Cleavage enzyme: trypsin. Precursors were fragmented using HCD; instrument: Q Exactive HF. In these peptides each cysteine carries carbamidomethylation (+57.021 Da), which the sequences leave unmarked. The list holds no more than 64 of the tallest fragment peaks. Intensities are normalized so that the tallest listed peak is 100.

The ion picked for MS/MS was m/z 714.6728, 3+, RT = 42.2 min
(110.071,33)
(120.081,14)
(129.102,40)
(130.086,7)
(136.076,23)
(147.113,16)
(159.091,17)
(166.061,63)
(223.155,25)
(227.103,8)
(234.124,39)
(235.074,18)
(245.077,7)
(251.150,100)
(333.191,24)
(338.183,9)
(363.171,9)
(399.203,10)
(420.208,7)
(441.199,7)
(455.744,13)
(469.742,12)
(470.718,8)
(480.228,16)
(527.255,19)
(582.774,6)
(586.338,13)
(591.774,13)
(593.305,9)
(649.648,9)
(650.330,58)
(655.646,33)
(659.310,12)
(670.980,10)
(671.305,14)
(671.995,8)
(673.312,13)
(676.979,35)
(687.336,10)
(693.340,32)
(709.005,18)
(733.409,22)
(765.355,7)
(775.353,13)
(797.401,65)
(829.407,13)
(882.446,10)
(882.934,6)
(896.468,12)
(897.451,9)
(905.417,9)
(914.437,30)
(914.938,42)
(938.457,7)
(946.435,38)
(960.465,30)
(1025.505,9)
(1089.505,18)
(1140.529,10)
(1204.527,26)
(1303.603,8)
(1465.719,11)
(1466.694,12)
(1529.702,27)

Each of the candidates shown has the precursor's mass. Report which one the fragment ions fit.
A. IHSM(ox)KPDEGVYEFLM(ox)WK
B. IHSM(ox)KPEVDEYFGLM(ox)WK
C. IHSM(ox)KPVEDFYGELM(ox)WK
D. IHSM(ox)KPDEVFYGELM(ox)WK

Candidate B. The number of matched b and y ions is 13 for A, 24 for B, 16 for C and 15 for D.

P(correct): 99%
Peak identities: y1 147.11; y2 333.19; y3 480.23; y4 593.31; y5 650.33; y6 797.40; y6++ 399.20; y7 960.47; y8 1089.51; y9 1204.53; y10 1303.60; y12 1529.70; y12++ 765.36; y13++ 829.41; y15++ 946.44; y16+++ 676.98; b2 251.15; b3 338.18; b7++ 420.21; b8++ 469.74; b9++ 527.26; b10++ 591.77; b11++ 673.31; b13++ 775.35; b15++ 905.42; y1-H2O 129.10; y1-NH3 130.09; y5-CH4SO 586.34; y7-CH4SO 896.47; y8-CH4SO 1025.51; y9-CH4SO 1140.53; y15-CH4SO++ 914.44; b6-NH3 693.34; b10-H2O++ 582.77; a2 223.16; precursor-NH3+++ 709.01; internal-PE 227.10; internal-SM(ox) 235.07; internal-DE 245.08; internal-SM(ox)K 363.17; internal-PEVD 441.20; imm H 110.07; imm F 120.08; imm Y 136.08; imm W 159.09; y15-CH4SO++ isotope 914.94